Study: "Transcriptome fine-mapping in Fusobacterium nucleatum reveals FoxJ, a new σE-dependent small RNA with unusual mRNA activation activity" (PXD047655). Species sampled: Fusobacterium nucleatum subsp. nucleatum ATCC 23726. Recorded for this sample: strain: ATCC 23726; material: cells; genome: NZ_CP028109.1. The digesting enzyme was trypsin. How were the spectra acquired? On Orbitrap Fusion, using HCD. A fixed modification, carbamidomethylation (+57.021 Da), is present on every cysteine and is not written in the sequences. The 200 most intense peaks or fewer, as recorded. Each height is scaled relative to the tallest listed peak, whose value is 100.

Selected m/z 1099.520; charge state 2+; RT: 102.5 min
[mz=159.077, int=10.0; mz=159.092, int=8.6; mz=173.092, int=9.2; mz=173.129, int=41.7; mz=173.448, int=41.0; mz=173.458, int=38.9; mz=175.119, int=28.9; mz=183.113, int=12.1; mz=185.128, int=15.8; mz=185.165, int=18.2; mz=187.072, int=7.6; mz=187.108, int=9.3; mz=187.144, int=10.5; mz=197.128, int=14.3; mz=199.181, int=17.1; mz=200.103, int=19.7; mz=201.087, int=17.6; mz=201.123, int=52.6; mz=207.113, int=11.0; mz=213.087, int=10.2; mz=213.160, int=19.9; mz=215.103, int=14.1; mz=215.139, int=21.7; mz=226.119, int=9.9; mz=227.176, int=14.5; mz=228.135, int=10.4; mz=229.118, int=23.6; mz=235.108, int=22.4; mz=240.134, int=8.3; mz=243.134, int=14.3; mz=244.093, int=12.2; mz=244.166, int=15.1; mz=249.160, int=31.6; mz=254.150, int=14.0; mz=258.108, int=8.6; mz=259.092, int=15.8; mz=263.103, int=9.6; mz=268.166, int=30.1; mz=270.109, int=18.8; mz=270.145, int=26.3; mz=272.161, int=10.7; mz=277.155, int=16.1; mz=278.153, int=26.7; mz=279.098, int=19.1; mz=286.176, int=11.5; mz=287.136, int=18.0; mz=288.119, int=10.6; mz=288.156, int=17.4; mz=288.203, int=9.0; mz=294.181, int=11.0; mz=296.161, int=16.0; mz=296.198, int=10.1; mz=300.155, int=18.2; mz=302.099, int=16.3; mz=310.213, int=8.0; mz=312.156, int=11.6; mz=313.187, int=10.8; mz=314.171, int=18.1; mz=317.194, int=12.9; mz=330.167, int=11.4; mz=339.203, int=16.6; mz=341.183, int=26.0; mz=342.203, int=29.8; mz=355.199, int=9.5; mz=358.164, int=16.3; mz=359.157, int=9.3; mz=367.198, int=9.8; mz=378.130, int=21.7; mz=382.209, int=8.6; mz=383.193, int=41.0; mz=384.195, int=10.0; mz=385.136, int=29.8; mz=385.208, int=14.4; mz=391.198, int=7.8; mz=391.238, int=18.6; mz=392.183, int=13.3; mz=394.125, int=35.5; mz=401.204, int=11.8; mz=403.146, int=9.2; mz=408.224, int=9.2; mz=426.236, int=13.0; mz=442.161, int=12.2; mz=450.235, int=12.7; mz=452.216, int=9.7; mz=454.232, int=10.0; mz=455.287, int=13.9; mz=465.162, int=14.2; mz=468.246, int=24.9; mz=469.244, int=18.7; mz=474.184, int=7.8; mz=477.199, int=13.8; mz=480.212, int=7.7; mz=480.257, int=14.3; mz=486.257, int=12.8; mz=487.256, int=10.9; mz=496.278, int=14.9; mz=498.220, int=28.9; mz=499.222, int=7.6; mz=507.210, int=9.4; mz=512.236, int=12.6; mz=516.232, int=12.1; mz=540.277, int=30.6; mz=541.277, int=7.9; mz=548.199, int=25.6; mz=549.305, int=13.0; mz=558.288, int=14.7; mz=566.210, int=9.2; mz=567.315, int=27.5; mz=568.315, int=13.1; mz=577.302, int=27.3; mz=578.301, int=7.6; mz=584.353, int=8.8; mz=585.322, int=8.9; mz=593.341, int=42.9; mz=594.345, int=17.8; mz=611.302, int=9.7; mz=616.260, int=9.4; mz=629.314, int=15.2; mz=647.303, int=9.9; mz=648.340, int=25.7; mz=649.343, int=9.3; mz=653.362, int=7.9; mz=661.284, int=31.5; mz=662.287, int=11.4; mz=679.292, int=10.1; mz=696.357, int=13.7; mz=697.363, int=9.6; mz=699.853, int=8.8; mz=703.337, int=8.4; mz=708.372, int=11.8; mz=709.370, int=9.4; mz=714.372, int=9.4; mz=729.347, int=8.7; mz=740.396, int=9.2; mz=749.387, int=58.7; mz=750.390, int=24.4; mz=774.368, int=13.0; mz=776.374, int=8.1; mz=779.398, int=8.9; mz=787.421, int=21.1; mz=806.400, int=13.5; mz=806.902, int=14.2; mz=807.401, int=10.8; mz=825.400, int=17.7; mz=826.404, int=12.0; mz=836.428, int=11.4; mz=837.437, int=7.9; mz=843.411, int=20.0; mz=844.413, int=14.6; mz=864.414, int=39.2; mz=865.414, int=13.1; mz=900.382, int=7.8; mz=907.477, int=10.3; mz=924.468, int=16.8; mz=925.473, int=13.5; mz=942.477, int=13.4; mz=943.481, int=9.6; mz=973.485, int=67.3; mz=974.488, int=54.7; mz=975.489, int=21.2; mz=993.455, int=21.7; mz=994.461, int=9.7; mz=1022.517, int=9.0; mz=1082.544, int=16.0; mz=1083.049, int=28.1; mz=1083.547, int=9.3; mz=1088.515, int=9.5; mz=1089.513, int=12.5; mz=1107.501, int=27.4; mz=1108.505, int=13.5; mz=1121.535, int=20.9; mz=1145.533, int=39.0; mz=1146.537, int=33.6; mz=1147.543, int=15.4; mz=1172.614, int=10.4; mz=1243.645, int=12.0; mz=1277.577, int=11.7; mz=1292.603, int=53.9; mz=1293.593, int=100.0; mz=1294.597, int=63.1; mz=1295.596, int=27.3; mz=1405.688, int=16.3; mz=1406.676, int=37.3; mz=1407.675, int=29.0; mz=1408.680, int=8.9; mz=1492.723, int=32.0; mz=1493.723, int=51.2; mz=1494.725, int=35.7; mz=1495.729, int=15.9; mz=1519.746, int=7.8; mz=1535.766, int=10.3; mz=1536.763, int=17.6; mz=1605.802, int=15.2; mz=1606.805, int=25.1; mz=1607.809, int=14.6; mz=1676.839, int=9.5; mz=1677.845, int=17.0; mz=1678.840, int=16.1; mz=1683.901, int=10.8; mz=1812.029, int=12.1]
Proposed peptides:
1) IYDDATLIWNEN(deam)TAGEIMK - 99%
Formula: C97H148N22O34S; Monoisotopic mass: 2197.0249 Da; Share of listed intensity explained: 21%; Bond coverage: 13 of 18; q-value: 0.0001; Precursor neutral mass: 2197.025 Da
Assignments: y2 = 278.153; y3 = 391.238; y5 = 577.302; y6 = 648.340; y7 = 749.387; y8 = 864.414; y9 = 993.455; y10 = 1107.501; y12 = 1406.676; y13 = 1519.746; b2 = 277.155; b3 = 392.183; b4 = 507.210; b6 = 679.292; b6-18 = 661.284; b7-18 = 774.368; a2 = 249.160; internal AGE = 258.108; internal ATL-18 = 268.166; internal DAT-18 = 270.109; internal ATL = 286.176; internal DAT = 288.119; internal GEI = 300.155; internal DDA = 302.099; internal TAGE = 359.157; internal YDD = 394.125; internal DATL = 401.204; internal DDAT = 403.146; internal YDDA = 465.162; W immonium = 159.092; y5 isotope = 578.301; y6 isotope = 649.343; b6-18 isotope = 662.287; y7 isotope = 750.390; y8 isotope = 865.414; y9 isotope = 994.461; y10 isotope = 1108.505; y12 isotope = 1407.675; y12 2nd isotope = 1408.680